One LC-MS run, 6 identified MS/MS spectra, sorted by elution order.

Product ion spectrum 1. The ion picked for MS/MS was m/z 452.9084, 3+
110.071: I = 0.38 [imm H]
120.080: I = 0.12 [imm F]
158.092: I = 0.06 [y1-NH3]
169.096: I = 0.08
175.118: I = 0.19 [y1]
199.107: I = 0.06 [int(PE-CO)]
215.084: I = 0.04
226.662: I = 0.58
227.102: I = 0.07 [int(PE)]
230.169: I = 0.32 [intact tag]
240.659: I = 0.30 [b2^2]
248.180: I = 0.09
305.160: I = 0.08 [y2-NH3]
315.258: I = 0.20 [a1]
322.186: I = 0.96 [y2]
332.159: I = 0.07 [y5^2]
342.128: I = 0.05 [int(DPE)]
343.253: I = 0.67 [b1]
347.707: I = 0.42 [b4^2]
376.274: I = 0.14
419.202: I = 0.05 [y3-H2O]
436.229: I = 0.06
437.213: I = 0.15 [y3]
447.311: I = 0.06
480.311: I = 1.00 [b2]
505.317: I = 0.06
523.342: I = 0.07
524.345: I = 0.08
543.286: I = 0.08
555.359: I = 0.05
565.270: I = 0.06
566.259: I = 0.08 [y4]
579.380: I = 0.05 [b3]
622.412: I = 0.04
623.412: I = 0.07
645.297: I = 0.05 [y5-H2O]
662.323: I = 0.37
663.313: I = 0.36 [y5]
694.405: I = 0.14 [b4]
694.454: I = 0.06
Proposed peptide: [TMT6plex]-LHVDPEN[Deamidated]FR
Probability: 0.90

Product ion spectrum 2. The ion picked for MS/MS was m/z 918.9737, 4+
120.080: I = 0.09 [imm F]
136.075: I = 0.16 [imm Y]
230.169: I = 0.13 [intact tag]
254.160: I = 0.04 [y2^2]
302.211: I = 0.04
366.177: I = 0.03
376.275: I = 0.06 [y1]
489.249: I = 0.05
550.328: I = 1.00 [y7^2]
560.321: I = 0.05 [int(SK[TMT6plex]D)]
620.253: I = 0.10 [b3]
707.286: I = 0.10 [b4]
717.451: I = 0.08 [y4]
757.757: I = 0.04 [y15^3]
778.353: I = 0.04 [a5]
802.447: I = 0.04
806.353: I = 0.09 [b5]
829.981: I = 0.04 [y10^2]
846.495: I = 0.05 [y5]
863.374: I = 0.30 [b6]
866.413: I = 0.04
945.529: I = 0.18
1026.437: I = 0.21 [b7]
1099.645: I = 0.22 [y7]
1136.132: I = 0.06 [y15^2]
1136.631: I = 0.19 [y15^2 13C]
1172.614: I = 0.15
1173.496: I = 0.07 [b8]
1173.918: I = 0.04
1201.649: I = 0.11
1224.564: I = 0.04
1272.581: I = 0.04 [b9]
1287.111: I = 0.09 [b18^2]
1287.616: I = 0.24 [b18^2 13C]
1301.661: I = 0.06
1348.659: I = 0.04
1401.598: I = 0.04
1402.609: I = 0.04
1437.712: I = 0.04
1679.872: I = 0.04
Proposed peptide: [TMT6plex]-C[Carbamidomethyl]DDSVGYFVEPC[Carbamidomethyl]IIESK[TMT6plex]DPREPIMK[TMT6plex] isolated at M+1
Probability: 0.99

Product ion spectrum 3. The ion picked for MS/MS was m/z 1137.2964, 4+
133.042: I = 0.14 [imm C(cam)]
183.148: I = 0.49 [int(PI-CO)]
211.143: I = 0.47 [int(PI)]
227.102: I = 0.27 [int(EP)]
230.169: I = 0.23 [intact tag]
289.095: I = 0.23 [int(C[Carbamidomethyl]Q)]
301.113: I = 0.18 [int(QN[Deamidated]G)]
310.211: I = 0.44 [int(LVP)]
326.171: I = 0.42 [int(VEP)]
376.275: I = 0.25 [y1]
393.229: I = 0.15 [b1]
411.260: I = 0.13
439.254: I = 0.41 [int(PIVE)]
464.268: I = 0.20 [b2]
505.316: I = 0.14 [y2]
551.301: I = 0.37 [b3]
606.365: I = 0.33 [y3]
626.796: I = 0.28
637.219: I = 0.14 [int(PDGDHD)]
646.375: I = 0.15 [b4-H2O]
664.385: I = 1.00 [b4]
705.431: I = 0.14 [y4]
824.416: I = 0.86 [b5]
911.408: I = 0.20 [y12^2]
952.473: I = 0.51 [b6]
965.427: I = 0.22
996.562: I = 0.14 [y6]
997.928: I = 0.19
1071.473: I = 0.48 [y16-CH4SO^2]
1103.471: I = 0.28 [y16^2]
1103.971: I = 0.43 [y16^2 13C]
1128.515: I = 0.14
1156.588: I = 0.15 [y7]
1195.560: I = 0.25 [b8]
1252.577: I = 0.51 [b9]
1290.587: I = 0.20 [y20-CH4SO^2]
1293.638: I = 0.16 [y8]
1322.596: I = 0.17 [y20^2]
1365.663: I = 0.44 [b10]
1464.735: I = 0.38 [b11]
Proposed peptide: [TMT6plex]-YASIC[Carbamidomethyl]QQN[Deamidated]GLVPIVEPEVLPDGDHDM[Oxidation]EHC[Carbamidomethyl]QYVTEK[TMT6plex]
Probability: 0.95

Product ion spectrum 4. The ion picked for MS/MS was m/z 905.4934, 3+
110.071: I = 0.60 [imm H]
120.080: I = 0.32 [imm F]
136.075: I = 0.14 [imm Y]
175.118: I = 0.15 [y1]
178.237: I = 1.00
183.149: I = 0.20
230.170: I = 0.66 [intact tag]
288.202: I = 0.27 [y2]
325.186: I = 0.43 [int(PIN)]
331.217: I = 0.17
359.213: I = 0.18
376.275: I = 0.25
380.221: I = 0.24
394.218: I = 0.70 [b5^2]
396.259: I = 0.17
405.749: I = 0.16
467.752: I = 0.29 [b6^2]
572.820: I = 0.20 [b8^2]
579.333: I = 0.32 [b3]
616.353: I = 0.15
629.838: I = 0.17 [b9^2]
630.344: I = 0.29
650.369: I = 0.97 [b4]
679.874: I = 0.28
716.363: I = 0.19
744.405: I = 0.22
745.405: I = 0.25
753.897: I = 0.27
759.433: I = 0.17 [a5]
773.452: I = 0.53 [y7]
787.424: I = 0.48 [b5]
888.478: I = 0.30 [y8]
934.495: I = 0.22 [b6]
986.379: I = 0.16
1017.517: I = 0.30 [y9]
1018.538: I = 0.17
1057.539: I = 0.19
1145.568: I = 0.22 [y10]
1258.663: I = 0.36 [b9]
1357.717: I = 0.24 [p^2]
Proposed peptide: [TMT6plex]-SVYAHFPINVVIQEN[Deamidated]GSLVEIR
Probability: 0.90

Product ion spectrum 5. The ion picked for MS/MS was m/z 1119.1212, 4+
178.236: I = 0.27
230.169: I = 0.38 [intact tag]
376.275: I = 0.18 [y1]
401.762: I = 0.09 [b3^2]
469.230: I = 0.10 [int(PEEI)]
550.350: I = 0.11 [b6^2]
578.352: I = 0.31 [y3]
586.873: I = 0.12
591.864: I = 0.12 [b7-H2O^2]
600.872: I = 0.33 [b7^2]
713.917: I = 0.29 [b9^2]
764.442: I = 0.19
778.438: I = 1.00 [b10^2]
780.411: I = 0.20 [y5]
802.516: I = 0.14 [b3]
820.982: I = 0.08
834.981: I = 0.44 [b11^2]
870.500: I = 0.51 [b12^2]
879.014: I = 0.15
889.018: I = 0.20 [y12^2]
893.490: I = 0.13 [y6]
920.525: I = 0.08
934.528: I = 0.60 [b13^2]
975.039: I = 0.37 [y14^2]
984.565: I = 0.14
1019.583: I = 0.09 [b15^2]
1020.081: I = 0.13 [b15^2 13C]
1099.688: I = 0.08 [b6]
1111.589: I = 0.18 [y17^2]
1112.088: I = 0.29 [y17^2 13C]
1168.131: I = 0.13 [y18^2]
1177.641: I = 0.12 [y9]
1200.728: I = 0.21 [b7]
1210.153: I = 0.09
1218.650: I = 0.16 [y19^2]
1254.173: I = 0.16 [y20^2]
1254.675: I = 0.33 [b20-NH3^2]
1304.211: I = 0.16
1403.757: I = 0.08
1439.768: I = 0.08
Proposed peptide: [TMT6plex]-QSK[TMT6plex]PVTTPEEIAQVATISAN[Deamidated]GDK[TMT6plex]EIGNIISDAMK[TMT6plex]
Probability: 0.99

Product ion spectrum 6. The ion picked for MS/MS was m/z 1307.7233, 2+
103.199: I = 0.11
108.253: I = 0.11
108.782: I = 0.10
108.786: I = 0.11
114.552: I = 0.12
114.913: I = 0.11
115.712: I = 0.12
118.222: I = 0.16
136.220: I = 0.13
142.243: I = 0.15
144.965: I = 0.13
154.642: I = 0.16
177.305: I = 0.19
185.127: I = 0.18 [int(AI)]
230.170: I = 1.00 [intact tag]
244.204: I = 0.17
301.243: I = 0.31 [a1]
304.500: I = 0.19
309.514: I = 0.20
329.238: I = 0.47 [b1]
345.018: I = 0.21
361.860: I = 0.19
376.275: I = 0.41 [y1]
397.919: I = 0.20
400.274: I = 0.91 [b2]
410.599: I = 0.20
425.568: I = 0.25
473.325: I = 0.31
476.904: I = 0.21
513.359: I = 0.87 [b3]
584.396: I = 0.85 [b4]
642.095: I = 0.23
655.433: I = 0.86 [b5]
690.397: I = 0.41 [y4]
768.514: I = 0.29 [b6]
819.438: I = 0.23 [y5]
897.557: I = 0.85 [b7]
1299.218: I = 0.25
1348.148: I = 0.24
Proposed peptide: [TMT6plex]-VAIAALEVLEEENLAENAEK[TMT6plex] isolated at M+1
Probability: 0.99

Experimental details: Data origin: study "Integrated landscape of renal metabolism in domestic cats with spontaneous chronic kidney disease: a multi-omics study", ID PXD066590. Sample source (organism): Felis catus. Sample details: material: kidney cortex. For digestion, trypsin was used. For these measurements the instrument was Orbitrap Fusion Lumos.